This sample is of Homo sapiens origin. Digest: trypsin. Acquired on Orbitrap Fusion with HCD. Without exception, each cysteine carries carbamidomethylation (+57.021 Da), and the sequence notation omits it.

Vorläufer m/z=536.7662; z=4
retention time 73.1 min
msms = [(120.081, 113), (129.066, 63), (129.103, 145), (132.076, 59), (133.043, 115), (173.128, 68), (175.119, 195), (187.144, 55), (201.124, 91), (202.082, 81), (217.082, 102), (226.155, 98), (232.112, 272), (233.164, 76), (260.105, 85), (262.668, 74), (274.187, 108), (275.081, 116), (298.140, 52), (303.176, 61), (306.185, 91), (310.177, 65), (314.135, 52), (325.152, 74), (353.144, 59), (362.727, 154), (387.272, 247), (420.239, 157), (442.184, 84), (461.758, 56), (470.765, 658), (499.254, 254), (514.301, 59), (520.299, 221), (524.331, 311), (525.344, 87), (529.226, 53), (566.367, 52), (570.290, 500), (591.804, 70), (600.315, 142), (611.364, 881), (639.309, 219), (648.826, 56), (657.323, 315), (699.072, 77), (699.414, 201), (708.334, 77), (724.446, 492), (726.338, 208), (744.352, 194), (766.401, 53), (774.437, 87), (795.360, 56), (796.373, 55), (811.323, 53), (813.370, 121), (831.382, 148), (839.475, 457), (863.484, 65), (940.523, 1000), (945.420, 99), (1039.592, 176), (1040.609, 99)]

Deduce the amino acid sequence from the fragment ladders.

With m/z 536.7662 and charge 4+, the precursor has a neutral mass of 2143.036 Da.

y series, C-terminal end first, starting from the mass of water plus a proton (19.018):
y1 175.119: +156.101 = R
y2 274.187: +99.068 = V
y3 387.272: +113.085 = L/I
y4 524.331: +137.059 = H
y5 611.364: +87.033 = S
y6 724.446: +113.082 = L/I
y7 839.475: +115.029 = D
y8 940.523: +101.048 = T
y9 1039.592: +99.069 = V
Between the last y ion and the whole peptide (MH+): 1104.45 = an unassigned stretch

Start at 1.007 (a proton) and follow the b series from the N-terminus:
b2 226.155: +225.148 = a gap that may be K + P (this step gives no order)
b ion 499.254: +273.099 = a gap that may be C(+57.02) + L/I, or S + W (this step gives no order)
b ion 570.290: +71.036 = A
b ion 657.323: +87.033 = S
b ion 744.352: +87.029 = S
b ion 831.382: +87.030 = S
b ion 945.420: +114.038 = N

From b 945.420, y 1039.592 and the neutral mass: 160.04 = C(+57.02)

Putting the steps together: [225.148][273.099]ASSSNCVTDLSHLVR. This is not a full sequence. Mass does not tell L from I, so L stands for either.

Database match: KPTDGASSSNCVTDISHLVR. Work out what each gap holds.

225.148 Da is KP, whose residues add up to 225.148.
273.099 Da is TDG, whose residues add up to 273.096.
Its calculated mass is 2143.033 Da, and the precursor gives 2143.036.

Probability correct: 99%
Fragment matches: int GA (129.066), immonium C(cam) (133.043), int VT-CO (173.128), y1 (175.119), int VT (201.124), int SN (202.082), int TD (217.082), b2 (226.155), int CV-CO (232.112), int CV (260.105), y4++ (262.668), y2 (274.187), int NC (275.081), y5++ (306.185), b3-NH3 (310.177), int PTD (314.135), y6++ (362.727), y3 (387.272), y7++ (420.239), y8-H2O++ (461.758), y8++ (470.765), b5 (499.254), y9++ (520.299), y4 (524.331), int PTDGAS (529.226), b6 (570.290), y10-NH3++ (591.804), y10++ (600.315), y5 (611.364), b7-H2O (639.309), y11-NH3++ (648.826), b7 (657.323), y6 (724.446), b8-H2O (726.338), b8 (744.352), b9-H2O (813.370), b9 (831.382), y7 (839.475), y8 (940.523), b10 (945.420), y9 (1039.592)